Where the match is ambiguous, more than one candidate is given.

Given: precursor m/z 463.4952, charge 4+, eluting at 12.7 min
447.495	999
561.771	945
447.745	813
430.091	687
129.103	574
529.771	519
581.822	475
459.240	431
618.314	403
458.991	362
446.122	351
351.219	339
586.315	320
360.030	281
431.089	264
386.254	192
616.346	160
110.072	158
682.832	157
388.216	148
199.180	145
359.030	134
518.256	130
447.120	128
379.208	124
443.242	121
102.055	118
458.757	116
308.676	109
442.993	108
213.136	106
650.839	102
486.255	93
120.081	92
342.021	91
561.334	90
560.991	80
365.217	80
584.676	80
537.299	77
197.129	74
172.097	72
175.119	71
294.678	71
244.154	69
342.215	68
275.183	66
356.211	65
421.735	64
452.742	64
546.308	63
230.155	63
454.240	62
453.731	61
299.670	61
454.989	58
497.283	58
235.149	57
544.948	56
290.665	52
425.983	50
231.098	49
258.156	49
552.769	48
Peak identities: {"immonium E": 102.06, "y1": 175.12, "b4-H2O(2+)": 235.15, "b4(2+)": 244.15, "b2": 258.16, "b5-H2O(2+)": 299.67, "b5(2+)": 308.68, "b6-H2O(2+)": 356.21, "b6(2+)": 365.22, "b3": 386.25, "y7-CH4SO(2+)": 421.74, "precursor-CH4SO(4+)": 447.50, "precursor-CH4SO(4+) isotope": 447.75, "y7(2+)": 453.73, "precursor-H2O(4+)": 458.99, "precursor-NH3(4+)": 459.24, "y8-CH4SO(2+)": 486.26, "y8(2+)": 518.26, "y9-CH4SO(2+)": 529.77, "y9-H2O(2+)": 552.77, "y9(2+)": 561.77, "y10-CH4SO(2+)": 586.32, "b5": 616.35, "y10(2+)": 618.31, "y11-CH4SO(2+)": 650.84, "y11(2+)": 682.83}
Top candidate: RTKTEISEM[+15.9949]NRNISR
Confidence: 99%
Modifications: oxidation on M9
Chemical formula: C73H131N27O27S
Intensity explained: 53%
Cleavages seen: 8 of 14
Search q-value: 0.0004
Protein's organism: Homo sapiens
Neutral mass: 1849.952 Da

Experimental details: The sample was taken from Homo sapiens. Conditions of this sample: genotype: wild type. Which protease was used? None; the peptides were measured undigested. Mass spectrometer used: Orbitrap Exploris 480.